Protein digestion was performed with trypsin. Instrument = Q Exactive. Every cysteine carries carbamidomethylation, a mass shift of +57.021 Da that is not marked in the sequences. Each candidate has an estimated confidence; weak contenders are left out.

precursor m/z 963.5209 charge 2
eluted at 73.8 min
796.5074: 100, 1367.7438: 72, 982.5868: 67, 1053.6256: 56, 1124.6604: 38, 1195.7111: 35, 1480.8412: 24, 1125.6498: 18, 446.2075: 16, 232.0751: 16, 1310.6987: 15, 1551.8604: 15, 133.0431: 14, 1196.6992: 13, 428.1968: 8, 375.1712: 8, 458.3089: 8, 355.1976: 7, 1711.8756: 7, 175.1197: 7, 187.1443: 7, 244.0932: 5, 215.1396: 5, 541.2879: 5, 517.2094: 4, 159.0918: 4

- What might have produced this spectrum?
  TICALGDAAAWPIQGLIR - 99%

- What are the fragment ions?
  y_1+ at 175.1197; y_4+ at 458.3089; y_7+ at 796.5074; y_8+ at 982.5868; y_9+ at 1053.6256; y_10+ at 1124.6604; y_11+ at 1195.7111; y_13+ at 1367.7438; y_14+ at 1480.8412; y_15+ at 1551.8604; b_2+ at 215.1396; b_3+ at 375.1712; b_4+ at 446.2075; b_4-H2O+ at 428.1968; b_5-H2O+ at 541.2879; a_2+ at 187.1443; int. CA at 232.0751; int. GDA at 244.0932; Imm-C(cam) at 133.0431; Imm-W at 159.0918